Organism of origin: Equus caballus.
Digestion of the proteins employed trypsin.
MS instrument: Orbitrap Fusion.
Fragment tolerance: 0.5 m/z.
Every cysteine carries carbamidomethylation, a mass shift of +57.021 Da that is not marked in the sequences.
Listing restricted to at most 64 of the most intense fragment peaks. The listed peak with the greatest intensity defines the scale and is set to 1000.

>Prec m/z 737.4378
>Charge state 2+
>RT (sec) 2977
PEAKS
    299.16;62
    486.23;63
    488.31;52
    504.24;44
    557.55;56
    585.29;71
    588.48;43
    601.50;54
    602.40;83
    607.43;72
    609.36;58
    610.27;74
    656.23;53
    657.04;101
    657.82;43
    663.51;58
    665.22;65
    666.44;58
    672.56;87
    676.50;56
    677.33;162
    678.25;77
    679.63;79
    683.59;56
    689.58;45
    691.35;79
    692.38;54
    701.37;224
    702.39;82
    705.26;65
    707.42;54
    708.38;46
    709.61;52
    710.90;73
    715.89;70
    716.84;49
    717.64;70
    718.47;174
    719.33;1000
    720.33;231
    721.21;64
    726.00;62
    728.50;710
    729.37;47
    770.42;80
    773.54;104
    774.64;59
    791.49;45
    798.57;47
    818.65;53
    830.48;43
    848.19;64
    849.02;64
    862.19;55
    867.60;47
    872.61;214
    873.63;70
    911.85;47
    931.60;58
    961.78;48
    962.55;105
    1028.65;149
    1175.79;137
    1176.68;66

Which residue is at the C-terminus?
Lysine, written K.

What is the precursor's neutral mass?
The expression (m/z − 1.00728) × 2 evaluates to 1472.861 Da.

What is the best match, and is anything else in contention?
QAVFGVVTAIDLLK (near certain, 99%)

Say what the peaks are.
299.16: b3, 488.31: y4, 585.29: b6-17, 588.48: y11(2+), 601.50: y5, 602.40: b6, 672.56: y6, 701.37: b7, 702.39: b7 M+1, 728.50: precursor-18(2+), 773.54: y7, 774.64: y7 M+1, 872.61: y8, 1028.65: y10, 1175.79: y11, 1176.68: y11 M+1

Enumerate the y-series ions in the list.
y4, y5, y6, y7, y8, y10 and y11.

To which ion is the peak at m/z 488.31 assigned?
The signal at m/z 488.31 corresponds to y4, namely the last 4 residues (DLLK), charge 1+.